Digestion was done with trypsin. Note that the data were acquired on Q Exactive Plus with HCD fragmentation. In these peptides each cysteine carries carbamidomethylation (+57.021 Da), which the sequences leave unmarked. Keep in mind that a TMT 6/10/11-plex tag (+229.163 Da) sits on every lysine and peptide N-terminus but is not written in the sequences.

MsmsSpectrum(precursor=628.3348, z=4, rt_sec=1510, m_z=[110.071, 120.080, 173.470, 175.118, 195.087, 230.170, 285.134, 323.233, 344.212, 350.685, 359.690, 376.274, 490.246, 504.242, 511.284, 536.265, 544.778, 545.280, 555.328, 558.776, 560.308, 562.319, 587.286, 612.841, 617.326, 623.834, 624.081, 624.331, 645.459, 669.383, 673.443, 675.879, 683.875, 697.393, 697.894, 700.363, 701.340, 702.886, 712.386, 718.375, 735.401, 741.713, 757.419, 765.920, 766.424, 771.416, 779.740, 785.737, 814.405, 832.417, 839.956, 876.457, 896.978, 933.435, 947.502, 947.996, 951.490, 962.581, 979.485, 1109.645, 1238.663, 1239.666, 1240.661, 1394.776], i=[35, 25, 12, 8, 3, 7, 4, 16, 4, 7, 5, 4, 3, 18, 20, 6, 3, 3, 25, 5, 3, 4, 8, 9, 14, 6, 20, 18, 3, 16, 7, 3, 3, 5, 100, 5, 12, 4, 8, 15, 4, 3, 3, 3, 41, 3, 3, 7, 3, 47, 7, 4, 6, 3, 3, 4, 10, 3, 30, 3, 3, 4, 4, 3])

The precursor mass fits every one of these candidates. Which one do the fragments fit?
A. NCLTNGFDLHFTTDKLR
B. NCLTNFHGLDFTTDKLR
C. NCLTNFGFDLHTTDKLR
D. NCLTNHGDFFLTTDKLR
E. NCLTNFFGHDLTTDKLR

Select B (NCLTNFHGLDFTTDKLR). In terms of matched b and y ions, the counts are 18 for A, 27 for B, 18 for C, 16 for D and 18 for E.

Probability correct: 99%
Peak labels:
H immonium 110.07
F immonium 120.08
y1 175.12
internal HG 195.09
intact tag 230.17
internal FH 285.13
y3++ 323.23
b1 344.21
b2 504.24
y11+++ 511.28
y7++ 555.33
b7++ 558.78
y12+++ 560.31
b8++ 587.29
y8++ 612.84
b3 617.33
prec-H2O++++ 623.83
prec-NH3++++ 624.08
prec-NH3++++ isotope 624.33
y3 645.46
y9++ 669.38
y10++ 697.89
b4-H2O 700.36
b10++ 701.34
b4 718.38
b15+++ 741.71
y11-H2O++ 757.42
y11++ 766.42
b5-H2O 814.41
b5 832.42
y12++ 839.96
y13++ 896.98
b14++ 933.44
y14++ 947.50
y14++ isotope 948.00
a6 951.49
y6 962.58
b6 979.49
y7 1109.65
y10 1394.78